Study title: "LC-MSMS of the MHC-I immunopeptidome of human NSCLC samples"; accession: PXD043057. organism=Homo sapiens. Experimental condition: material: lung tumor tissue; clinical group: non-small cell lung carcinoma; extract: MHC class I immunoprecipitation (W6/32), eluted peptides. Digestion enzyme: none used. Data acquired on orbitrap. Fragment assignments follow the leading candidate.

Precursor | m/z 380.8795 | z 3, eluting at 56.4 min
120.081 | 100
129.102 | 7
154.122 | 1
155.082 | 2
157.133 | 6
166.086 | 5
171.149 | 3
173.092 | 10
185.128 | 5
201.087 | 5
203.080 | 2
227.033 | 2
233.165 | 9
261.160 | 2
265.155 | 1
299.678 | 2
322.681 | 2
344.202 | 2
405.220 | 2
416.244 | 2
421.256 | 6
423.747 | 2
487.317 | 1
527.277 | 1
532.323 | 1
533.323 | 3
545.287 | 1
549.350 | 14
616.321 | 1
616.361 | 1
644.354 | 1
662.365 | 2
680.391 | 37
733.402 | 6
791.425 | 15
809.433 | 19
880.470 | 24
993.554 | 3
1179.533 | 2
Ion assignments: 166.086 [y1 +F]; 265.155 [y2 +V]; 421.256 [y3 +R]; 549.350 [y4 +K]; 680.391 [y5 +M]; 809.433 [y6 +E]; 405.220 [y6^2]; 880.470 [y7 +A]; 993.554 [y8 +L]; 261.160 [b2 +FL]; 532.323 [y4-NH3]; 791.425 [y6-H2O]; 233.165 [a2]; 157.133 [int(LA-CO)]; 173.092 [int(AE-CO)]; 185.128 [int(LA)]; 201.087 [int(AE)]; 416.244 [int(MKR)]; 545.287 [int(EMKR)]; 120.081 [imm. F]
Leading candidate: FLAEMKRVF
Assignment confidence: very strong, 99%
Other possibilities: none
Chemical formula: C54H85N13O12S | Mass error: +0.5 ppm | Cleavages seen: 8 of 8